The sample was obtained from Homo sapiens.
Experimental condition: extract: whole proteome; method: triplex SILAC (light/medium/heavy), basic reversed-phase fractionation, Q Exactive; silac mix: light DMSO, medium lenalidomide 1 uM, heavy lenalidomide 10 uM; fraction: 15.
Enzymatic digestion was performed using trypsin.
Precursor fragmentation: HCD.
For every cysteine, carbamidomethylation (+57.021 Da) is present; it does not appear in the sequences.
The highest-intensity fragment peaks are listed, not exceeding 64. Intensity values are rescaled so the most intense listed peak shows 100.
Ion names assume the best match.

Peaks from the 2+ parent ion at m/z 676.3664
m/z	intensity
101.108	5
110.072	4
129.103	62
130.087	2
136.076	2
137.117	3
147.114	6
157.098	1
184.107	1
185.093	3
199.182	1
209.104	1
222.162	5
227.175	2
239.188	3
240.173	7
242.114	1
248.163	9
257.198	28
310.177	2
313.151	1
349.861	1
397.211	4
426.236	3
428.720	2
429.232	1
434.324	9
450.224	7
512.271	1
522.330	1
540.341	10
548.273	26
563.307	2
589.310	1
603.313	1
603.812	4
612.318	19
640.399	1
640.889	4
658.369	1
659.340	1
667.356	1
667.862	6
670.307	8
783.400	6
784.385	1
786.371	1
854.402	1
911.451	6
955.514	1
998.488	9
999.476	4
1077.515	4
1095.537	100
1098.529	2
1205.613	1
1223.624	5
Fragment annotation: y1+ at 147.114; y2+ at 310.177; y3+ at 397.211; y6+ at 670.307; y7+ at 783.400; y9+ at 911.451; y10+ at 998.488; y11+ at 1095.537; y11++ at 548.273; y12+ at 1223.624; y12++ at 612.318; b2+ at 257.198; b10+ at 955.514; b12+ at 1205.613; b12++ at 603.313; y1-H2O+ at 129.103; y1-NH3+ at 130.087; y11-H2O+ at 1077.515; y12-NH3++ at 603.812; b2-H2O+ at 239.188; b2-NH3+ at 240.173; a1+ at 101.108; precursor-H2O++ at 667.356; precursor-NH3++ at 667.862; int PS-CO at 157.098; int PS at 185.093; int PSG at 242.114; int PSGA at 313.151; int PSGAL at 426.236; Y immonium at 136.076
Suggested sequence: KKPSGALGSESYK [confident, 99%]
Mods: none
Formula: C59H98N16O20
Calculated monoisotopic mass: 1350.7143 Da
Mass error: +2.9 ppm
Protein: Histone-lysine N-methyltransferase EHMT1 (EHMT1, Q9H9B1)